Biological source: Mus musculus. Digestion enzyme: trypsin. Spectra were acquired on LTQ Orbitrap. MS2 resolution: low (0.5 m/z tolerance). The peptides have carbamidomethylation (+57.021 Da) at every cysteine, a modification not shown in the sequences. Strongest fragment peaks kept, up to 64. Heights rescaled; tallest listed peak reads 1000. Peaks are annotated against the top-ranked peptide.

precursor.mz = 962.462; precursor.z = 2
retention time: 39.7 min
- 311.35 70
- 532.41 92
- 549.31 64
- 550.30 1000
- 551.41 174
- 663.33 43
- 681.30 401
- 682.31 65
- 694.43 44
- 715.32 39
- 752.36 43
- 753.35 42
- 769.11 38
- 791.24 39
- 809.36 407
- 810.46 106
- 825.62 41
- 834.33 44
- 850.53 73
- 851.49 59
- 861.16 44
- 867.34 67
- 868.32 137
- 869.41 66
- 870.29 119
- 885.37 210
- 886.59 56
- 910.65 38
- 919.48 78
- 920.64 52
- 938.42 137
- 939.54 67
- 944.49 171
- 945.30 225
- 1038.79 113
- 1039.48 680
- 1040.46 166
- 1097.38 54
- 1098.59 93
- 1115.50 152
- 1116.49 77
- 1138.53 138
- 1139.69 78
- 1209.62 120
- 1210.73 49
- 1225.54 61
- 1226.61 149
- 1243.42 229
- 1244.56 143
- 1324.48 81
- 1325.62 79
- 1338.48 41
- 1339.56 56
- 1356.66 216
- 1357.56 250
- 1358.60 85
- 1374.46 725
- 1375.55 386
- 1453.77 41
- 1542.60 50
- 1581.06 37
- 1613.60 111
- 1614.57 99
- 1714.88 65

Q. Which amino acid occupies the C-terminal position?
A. K, that is, lysine.

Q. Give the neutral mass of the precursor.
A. Take the m/z, subtract 1.00728, multiply what remains by 2, and you get 1922.909 Da.

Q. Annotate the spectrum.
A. 311.35 [y3]; 550.30 [y6]; 551.41 [y6 M+1]; 663.33 [y7-H2O]; 681.30 [y7]; 682.31 [y7 M+1]; 715.32 [b7]; 752.36 [y8]; 809.36 [y9]; 810.46 [y9 M+1]; 834.33 [y17(2+)]; 867.34 [b9-H2O]; 868.32 [b9-NH3]; 869.41 [b9-NH3 M+1]; 870.29 [y18(2+)]; 885.37 [b9]; 938.42 [y10]; 939.54 [y10 M+1]; 1039.48 [y11]; 1040.46 [y11 M+1]; 1097.38 [b11-H2O]; 1115.50 [b11]; 1116.49 [b11 M+1]; 1138.53 [y12]; 1139.69 [y12 M+1]; 1209.62 [y13]; 1210.73 [y13 M+1]; 1225.54 [b13-H2O]; 1226.61 [b13-NH3]; 1243.42 [b13]; 1244.56 [b13 M+1]; 1324.48 [y14]; 1325.62 [y14 M+1]; 1356.66 [b14-H2O]; 1357.56 [b14-NH3]; 1358.60 [b14-NH3 M+1]; 1374.46 [b14]; 1375.55 [b14 M+1]; 1542.60 [b16]; 1613.60 [b17]; 1614.57 [b17 M+1]; 1714.88 [b18]

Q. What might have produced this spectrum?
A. NAASQQDAVTEGAMPAATGK[Label:13C(6)]
Probability correct: 99%